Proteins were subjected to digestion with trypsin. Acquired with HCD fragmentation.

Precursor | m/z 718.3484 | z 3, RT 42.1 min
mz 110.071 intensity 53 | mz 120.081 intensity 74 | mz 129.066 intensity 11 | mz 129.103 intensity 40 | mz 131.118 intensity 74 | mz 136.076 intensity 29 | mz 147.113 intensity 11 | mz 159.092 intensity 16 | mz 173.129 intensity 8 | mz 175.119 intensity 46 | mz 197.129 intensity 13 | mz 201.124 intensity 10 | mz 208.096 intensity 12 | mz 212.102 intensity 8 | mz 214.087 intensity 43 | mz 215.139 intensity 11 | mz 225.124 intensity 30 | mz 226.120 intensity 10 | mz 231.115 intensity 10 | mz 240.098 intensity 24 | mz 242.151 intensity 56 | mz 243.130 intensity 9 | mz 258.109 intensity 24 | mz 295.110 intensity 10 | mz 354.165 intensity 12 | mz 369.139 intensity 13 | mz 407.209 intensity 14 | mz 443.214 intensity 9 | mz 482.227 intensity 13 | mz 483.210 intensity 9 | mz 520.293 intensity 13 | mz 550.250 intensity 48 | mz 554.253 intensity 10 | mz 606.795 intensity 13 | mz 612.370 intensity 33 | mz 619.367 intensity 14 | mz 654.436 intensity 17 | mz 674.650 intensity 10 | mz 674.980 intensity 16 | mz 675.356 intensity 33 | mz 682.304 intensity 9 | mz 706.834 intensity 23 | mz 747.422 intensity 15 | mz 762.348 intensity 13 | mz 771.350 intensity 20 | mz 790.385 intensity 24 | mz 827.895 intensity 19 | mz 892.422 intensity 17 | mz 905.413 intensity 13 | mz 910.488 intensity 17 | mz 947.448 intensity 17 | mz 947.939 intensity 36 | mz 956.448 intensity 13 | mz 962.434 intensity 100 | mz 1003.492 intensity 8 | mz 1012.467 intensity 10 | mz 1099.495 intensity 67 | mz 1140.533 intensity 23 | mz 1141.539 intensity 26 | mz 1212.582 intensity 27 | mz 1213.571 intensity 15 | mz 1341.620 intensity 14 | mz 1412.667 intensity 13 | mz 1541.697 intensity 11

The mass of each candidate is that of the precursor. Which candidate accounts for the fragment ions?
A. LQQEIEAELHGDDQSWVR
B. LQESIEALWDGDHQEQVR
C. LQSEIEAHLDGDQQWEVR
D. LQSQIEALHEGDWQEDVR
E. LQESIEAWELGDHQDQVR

A, peptide LQQEIEAELHGDDQSWVR.

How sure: 99%
Ions assigned: {"H immonium": 110.071, "W immonium": 159.092, "y1+": 175.119, "b2-NH3+": 225.124, "int(QE-H2O)": 240.098, "b2+": 242.151, "int(QE)": 258.109, "int(EIEA)": 443.214, "b4-NH3+": 482.227, "y9++": 550.250, "y10++": 606.795, "y5+": 675.356, "y12++": 706.834, "y13-H2O++": 762.348, "y13++": 771.350, "y6+": 790.385, "y14++": 827.895, "y15++": 892.422, "y7+": 905.413, "y16-H2O++": 947.448, "y16-NH3++": 947.939, "y16++": 956.448, "y8+": 962.434, "y9+": 1099.495, "y10+": 1212.582, "y11+": 1341.620, "y12+": 1412.667, "y13+": 1541.697}